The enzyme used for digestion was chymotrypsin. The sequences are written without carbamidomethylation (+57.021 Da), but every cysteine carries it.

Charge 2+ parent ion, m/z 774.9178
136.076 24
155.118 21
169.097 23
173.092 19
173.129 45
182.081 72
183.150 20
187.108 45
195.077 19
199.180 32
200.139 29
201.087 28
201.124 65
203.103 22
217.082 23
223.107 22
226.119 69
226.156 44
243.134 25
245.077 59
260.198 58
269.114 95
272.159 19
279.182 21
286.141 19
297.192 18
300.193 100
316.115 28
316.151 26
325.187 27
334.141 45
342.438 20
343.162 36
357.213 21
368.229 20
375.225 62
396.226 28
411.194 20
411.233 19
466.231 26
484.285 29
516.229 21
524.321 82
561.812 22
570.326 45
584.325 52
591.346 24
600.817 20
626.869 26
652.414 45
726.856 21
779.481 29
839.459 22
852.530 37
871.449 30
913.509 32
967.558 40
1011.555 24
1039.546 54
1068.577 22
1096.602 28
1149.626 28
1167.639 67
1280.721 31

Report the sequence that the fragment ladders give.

Precursor neutral mass is 1547.821 Da (m/z 774.9178, charge state 2+).

Start at 1.007 (a proton) and follow the b series from the N-terminus:
b2 226.156: +225.149 = maybe K + P; order not shown
b3 297.192: +71.036 = A
b ion 411.233: +114.041 = tentatively N, or G + G
b ion 524.321: +113.088 = L/I
b ion 652.414: +128.093 = K
b ion 852.530: +200.116 = maybe L/I + S, or T + V; order not shown
b ion 967.558: +115.028 = D
b ion 1096.602: +129.044 = E
b ion 1167.639: +71.037 = A
b ion 1280.721: +113.082 = L/I
End of the b ladder to MH+ - H2O: 250.10 = maybe S + Y; order not shown

So far the sequence reads <gap 225.149>A<gap 114.041>LK<gap 200.116>DEAL<gap 250.10>, with masses in place of the unread parts. I and L are not distinguished.

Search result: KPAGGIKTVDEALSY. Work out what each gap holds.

- KP: calculated 225.148, observed 225.149
- GG: calculated 114.043, observed 114.041
- TV: calculated 200.116, observed 200.116
- SY: calculated 250.095, observed 250.10
Peptide mass: 1547.820 Da (calculated).

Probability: 0.99
Peak labels:
136.076 Y immonium
182.081 y1
226.119 int(PAG)
226.156 b2
269.114 y2
272.159 int(ALS)
279.182 b3-H2O
297.192 b3
316.115 int(DEA)
316.151 int(TVD)
368.229 b8-H2O++
396.226 int(PAGGI)
411.233 b5
484.285 b10++
524.321 b6
584.325 b12++
652.414 b7
852.530 b9
967.558 b10
1096.602 b11
1149.626 b12-H2O
1167.639 b12
1280.721 b13